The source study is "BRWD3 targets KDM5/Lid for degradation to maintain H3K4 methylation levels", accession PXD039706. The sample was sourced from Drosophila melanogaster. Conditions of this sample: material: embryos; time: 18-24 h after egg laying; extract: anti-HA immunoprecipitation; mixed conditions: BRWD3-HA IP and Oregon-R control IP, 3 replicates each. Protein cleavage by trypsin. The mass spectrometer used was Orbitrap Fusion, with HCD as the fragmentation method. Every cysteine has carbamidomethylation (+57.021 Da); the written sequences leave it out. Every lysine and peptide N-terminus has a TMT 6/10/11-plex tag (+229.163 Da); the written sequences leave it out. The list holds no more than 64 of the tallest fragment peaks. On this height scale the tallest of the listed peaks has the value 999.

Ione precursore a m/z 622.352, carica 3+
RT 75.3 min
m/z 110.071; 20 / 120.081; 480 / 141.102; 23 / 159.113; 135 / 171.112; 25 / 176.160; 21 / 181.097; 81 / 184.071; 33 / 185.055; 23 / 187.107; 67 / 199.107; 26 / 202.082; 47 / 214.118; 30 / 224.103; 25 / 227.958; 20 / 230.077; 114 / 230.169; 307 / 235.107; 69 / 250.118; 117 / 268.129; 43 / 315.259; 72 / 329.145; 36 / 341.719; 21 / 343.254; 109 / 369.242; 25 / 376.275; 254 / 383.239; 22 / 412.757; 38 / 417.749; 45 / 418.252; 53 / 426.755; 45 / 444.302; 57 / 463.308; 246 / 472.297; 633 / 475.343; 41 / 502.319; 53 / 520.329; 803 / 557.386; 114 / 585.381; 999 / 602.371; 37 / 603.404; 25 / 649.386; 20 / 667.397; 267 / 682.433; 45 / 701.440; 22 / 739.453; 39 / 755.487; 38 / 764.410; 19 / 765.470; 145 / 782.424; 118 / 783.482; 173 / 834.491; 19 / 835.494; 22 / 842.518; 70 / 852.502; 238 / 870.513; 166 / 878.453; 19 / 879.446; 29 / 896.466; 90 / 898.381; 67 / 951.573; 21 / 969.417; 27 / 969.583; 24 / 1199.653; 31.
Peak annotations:
- 376.275: y1
- 463.308: y2
- 520.329: y3
- 667.397: y4
- 782.424: y5
- 896.466: y6
- 343.254: b1
- 472.297: b2
- 585.381: b3
- 682.433: b4
- 783.482: b5
- 870.513: b6
- 969.583: b7
- 502.319: y3-H2O
- 649.386: y4-H2O
- 764.410: y5-H2O
- 878.453: y6-H2O
- 879.446: y6-NH3
- 765.470: b5-H2O
- 852.502: b6-H2O
- 951.573: b7-H2O
- 315.259: a1
- 444.302: a2
- 557.386: a3
- 755.487: a5
- 842.518: a6
- 159.113: internal-SV-CO
- 171.112: internal-PT-CO
- 181.097: internal-PT-H2O
- 187.107: internal-SV
- 199.107: internal-PT
- 202.082: internal-ND-CO
- 214.118: internal-VN
- 230.077: internal-ND
- 329.145: internal-VND
- 120.081: immonium F
- 230.169: cleaved tag
Best candidate: IELPTSVNDFGSK
P(correct): 99%
Formula: C78[13C]8H139N17[15N]2O26
Matched intensity: 86%
Backbone bonds with an ion: 12 of 12
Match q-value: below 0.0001
From protein: Terribly reduced optic lobes, isoform BD (trol, A0ACD4DAU3)
Position in protein: 299-311
Organism: Drosophila melanogaster
Neutral mass: 1864.034 Da
Order not fixed by the main ion series: none